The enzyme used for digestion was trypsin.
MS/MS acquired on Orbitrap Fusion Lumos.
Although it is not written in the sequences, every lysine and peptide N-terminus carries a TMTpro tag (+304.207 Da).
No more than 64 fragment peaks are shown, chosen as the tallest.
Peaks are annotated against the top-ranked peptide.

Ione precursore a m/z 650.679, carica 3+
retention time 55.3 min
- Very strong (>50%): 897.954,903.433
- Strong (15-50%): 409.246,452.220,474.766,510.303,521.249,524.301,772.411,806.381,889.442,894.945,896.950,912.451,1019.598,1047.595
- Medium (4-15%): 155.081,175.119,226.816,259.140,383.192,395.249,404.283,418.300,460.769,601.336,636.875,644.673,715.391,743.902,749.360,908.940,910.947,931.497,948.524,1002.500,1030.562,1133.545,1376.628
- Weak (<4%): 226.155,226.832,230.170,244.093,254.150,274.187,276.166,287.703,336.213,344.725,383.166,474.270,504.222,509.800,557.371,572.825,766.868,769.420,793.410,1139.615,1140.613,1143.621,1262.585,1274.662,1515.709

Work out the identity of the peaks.
175.119 -> y1+, 276.166 -> y2+, 521.249 -> y5+, 749.360 -> y7+, 806.381 -> y8+, 903.433 -> y9+, 452.220 -> y9++, 1002.500 -> y10+, 1133.545 -> y11+, 1262.585 -> y12+, 1376.628 -> y13+, 766.868 -> y14++, 418.300 -> b1+, 287.703 -> b2++, 344.725 -> b3++, 409.246 -> b4++, 948.524 -> b5+, 474.766 -> b5++, 1047.595 -> b6+, 524.301 -> b6++, 572.825 -> b7++, 601.336 -> b8++, 715.391 -> b10++, 743.902 -> b11++, 772.411 -> b12++, 259.140 -> y2-NH3+, 504.222 -> y5-NH3+, 1515.709 -> y14-NH3+, 557.371 -> b2-NH3+, 336.213 -> b3-NH3++, 931.497 -> b5-NH3+, 1030.562 -> b6-NH3+, 1019.598 -> a6+, 644.673 -> p-H2O+++, 155.081 -> PG internal, 244.093 -> NE internal, 254.150 -> VPG internal, 383.192 -> PGVE internal

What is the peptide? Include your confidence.
IRNEMVPGVEGGMTR, 0.99

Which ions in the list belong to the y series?
y1, y2, y5, y7, y8, y9, y10, y11, y12, y13 and y14.

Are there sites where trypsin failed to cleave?
It contains 1, located after R2.

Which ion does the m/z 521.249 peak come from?
What appears at m/z 521.249 is y5+, namely the last 5 residues (GGMTR), charge 1+.